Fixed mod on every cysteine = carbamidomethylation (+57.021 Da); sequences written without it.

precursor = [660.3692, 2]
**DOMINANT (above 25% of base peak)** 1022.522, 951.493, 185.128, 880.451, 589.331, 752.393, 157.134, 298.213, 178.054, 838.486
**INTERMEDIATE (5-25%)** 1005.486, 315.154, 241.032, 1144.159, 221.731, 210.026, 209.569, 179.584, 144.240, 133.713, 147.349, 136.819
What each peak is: 589.331 = y6; 752.393 = y7 +Y; 880.451 = y8 +Q; 951.493 = y9 +A; 1022.522 = y10 +A; 185.128 = b2 +AL; 298.213 = b3 +I; 157.134 = a2
Putative IDs: {"ALIAAQYSGAQVK": 0.99}
Formula: C59H98N16O18 | Theoretical neutral mass: 1318.7245 Da | Precursor mass error: -0.5 ppm | Explained intensity: 62% | Bond coverage: 6 of 12 | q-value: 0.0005

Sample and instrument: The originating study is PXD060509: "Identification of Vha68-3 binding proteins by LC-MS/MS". Material from Drosophila melanogaster was analysed. Proteins were proteolysed with trypsin. Mass spectrometer: Orbitrap Fusion Lumos. Processing: isotope clusters collapsed and converted to charge 1; other peaks left as measured.